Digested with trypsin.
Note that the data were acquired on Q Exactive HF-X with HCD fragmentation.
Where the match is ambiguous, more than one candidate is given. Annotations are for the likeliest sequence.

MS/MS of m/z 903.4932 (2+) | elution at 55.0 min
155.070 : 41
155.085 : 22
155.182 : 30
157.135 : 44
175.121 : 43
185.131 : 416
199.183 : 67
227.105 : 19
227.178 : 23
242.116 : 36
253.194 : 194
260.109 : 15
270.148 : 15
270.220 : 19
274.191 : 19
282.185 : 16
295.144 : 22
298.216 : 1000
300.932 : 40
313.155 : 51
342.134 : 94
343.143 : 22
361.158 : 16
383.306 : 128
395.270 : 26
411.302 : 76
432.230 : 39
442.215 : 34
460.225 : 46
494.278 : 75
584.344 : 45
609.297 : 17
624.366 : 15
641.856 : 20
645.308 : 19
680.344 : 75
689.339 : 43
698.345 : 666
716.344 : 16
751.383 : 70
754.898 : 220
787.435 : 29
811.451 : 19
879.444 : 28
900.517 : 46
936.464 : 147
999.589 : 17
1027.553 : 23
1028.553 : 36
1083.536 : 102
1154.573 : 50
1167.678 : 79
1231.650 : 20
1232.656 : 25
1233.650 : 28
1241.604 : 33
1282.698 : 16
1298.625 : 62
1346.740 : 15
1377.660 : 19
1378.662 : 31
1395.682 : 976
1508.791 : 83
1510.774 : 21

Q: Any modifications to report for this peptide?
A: No, none to report.

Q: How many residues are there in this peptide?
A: Its length is 18 residues.

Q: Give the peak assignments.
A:
* 175.121 = y1
* 274.191 = y2
* 494.278 = y4
* 680.344 = y6
* 751.383 = y7
* 879.444 = y8
* 936.464 = y9
* 1083.536 = y10
* 1154.573 = y11
* 1241.604 = y12
* 1298.625 = y13
* 1395.682 = y14
* 698.345 = y14²⁺
* 185.131 = b2
* 298.216 = b3
* 411.302 = b4
* 460.225 = y9-NH3²⁺
* 1377.660 = y14-H2O
* 1378.662 = y14-NH3
* 689.339 = y14-H2O²⁺
* 157.135 = a2
* 270.220 = a3
* 383.306 = a4
* 155.085 = internal-PG
* 199.183 = internal-II-CO
* 227.178 = internal-II
* 242.116 = internal-PGS
* 313.155 = internal-PGSA
* 395.270 = internal-AIIP

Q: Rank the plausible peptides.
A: LAIIPGSAFGQAGEGYVR (prob. 0.99)